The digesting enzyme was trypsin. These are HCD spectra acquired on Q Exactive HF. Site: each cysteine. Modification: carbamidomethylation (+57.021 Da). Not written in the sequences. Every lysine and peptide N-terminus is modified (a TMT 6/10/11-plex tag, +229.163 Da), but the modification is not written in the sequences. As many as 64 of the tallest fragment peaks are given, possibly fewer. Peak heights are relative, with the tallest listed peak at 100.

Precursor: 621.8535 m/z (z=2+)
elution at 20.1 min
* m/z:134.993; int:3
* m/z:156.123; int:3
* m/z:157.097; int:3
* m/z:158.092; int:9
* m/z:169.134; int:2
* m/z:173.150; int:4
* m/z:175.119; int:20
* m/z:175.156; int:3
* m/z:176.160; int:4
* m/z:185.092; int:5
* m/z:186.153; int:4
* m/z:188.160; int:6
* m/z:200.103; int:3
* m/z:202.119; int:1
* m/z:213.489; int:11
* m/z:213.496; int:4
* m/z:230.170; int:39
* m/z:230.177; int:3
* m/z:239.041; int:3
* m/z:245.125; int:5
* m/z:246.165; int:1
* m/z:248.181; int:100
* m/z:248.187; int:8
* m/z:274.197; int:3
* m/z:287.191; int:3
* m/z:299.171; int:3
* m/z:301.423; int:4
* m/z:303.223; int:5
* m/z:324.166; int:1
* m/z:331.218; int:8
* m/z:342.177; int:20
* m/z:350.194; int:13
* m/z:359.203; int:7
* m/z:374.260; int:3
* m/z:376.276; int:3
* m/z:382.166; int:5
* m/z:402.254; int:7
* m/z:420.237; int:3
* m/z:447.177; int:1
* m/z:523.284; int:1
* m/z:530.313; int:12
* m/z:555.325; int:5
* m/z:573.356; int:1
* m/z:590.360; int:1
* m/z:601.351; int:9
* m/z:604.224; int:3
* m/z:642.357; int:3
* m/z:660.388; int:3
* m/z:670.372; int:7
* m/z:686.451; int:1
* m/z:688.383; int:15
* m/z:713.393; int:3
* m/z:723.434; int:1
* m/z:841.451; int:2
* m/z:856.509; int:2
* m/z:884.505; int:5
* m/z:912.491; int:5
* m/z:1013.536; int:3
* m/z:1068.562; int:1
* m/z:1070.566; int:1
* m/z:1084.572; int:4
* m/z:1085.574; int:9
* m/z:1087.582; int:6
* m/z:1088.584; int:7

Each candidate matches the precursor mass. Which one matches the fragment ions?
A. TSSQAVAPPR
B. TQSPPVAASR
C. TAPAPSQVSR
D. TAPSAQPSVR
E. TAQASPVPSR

E (TAQASPVPSR).

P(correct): 99%
Ion assignments: 158.092 -> y(1)-NH3, 175.119 -> y(1), 230.170 -> tag ion, 245.125 -> y(2)-NH3, 303.223 -> a(1), 331.218 -> b(1), 342.177 -> y(3)-NH3, 359.203 -> y(3), 374.260 -> a(2), 402.254 -> b(2), 530.313 -> b(3), 555.325 -> y(5), 573.356 -> a(4), 601.351 -> b(4), 642.357 -> y(6), 660.388 -> a(5), 670.372 -> b(5)-H2O, 688.383 -> b(5), 713.393 -> y(7), 841.451 -> y(8), 856.509 -> a(7), 884.505 -> b(7), 912.491 -> y(9)